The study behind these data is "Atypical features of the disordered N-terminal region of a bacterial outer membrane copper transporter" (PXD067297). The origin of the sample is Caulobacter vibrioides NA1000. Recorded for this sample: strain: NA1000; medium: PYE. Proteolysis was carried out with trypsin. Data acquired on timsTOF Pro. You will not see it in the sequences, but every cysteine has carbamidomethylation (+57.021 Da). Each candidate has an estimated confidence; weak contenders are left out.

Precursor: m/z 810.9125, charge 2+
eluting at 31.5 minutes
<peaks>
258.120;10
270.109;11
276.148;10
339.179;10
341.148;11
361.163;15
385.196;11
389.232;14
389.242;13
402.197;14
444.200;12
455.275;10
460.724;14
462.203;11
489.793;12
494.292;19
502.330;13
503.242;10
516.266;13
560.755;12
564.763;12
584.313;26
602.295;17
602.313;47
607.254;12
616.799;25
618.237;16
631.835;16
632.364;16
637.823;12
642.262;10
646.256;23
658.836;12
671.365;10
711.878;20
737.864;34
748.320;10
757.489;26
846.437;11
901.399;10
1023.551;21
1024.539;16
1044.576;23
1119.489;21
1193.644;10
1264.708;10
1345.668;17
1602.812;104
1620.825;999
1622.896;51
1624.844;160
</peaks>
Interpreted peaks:
- b3-H2O, 270.109
- b4-H2O, 341.148
- y3, 389.242
- y4, 502.330
- b12(2+), 616.799
- y11(2+), 631.835
- y12-NH3(2+), 658.836
- b14(2+), 737.864
- y6, 757.489
- y9, 1044.576
- b11, 1119.489
- b13, 1345.668
- p, 1620.825
First choice: EASAAFGDDRVLLEK
Confidence: highly likely
Mods: none | Precursor mass error: -3.1 ppm | Protein: Methylcrotonyl-CoA carboxylase biotin-containing subunit (CCNA_02250, A0A0H3C9X8) | Residues: 187-201 | Measured neutral mass: 1619.810 Da | Order taken from the database: E1-A4, A5-F6, G7-D9, R10-V11